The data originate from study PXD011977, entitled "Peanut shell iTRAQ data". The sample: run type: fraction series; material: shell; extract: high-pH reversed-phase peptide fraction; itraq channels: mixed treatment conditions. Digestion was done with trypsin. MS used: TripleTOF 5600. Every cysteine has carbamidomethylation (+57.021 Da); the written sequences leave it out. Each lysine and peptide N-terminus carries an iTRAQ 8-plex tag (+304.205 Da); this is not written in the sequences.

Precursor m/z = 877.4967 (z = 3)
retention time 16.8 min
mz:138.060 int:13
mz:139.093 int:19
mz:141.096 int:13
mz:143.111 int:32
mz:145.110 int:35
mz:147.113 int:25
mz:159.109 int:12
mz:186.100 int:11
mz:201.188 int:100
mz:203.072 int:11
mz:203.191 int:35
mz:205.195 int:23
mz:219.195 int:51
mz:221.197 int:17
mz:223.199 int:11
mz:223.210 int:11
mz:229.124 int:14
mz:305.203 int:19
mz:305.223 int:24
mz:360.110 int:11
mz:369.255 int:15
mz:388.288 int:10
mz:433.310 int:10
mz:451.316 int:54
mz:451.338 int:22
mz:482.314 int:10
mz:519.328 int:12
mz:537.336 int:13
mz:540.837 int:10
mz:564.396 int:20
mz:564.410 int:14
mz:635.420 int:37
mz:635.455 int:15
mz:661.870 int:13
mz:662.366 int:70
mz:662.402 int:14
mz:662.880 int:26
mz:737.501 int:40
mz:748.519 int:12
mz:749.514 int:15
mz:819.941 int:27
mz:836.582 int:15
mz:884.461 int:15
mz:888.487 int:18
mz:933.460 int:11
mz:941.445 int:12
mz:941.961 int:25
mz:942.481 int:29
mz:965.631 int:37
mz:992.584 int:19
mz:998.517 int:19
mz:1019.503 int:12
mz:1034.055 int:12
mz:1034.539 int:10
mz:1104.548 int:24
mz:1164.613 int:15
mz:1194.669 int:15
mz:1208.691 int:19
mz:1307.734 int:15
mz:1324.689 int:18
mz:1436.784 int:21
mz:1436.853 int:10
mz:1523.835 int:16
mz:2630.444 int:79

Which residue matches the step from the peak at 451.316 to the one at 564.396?
The observed gap, 113.080, agrees with the residue mass of leucine or isoleucine (L/I), 113.084.

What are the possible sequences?
* KVENEDLSDEDLALK, probability 99%

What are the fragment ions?
p 2630.44, b6^2 662.37, y1 451.32, b1 737.50, b3 965.63, b9^2 819.94, b11^2 941.96, b7 1436.78, y2 564.40, b12^2 998.52, y6 992.58, b5 1208.69, b8 1523.84, b1^2 369.26, y8 1194.67, b2 836.58, y9 1307.73, b10^2 884.46, b13^2 1034.06, y4 748.52, b11-NH3^2 933.46

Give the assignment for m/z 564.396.
m/z 564.396 is due to y2, that is, the last 2 residues (LK), charge 1+.

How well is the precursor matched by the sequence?
+4.0 ppm, based on a calculated m/z of 877.4932.